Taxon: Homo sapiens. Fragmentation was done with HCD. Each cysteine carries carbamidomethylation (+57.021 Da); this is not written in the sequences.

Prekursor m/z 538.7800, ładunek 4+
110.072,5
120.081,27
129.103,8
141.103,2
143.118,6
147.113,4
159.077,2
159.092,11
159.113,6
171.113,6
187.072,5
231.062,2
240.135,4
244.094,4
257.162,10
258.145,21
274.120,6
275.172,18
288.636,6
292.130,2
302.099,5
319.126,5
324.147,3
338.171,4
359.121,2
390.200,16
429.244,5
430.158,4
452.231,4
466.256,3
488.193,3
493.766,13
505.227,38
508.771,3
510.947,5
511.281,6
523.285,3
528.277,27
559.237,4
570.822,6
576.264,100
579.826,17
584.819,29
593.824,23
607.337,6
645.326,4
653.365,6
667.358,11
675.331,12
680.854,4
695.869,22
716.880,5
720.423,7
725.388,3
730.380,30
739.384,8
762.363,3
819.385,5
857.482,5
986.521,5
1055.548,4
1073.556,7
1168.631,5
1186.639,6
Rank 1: VAWHLLHESLFGSVADDQK
Estimated probability: 90%
Modifications: none
Cleavages seen: 15 of 18
Observed mass: 2151.091 Da
Stretches of unproven order: V1-A2, W3-L5
Marked peaks:
147.113 y1
275.172 y2
390.200 y3
505.227 y4
576.264 y5
288.636 y5++
675.331 y6
338.171 y6++
762.363 y7
819.385 y8
171.113 b2
607.337 b5
720.423 b6
857.482 b7
429.244 b7++
986.521 b8
493.766 b8++
1073.556 b9
1186.639 b10
593.824 b10++
667.358 b11++
695.869 b12++
739.384 b13++
129.103 y1-H2O
257.162 y2-H2O
258.145 y2-NH3
559.237 y5-NH3
1055.548 b9-H2O
528.277 b9-H2O++
1168.631 b10-H2O
584.819 b10-H2O++
730.380 b13-H2O++
143.118 a2
159.077 int. AD-CO
187.072 int. AD
231.062 int. DD
244.094 int. DQ
274.120 int. FGS-H2O
292.130 int. FGS
302.099 int. ADD
324.147 int. WH
359.121 int. DDQ
430.158 int. ADDQ
110.072 Imm-H
120.081 Imm-F
159.092 Imm-W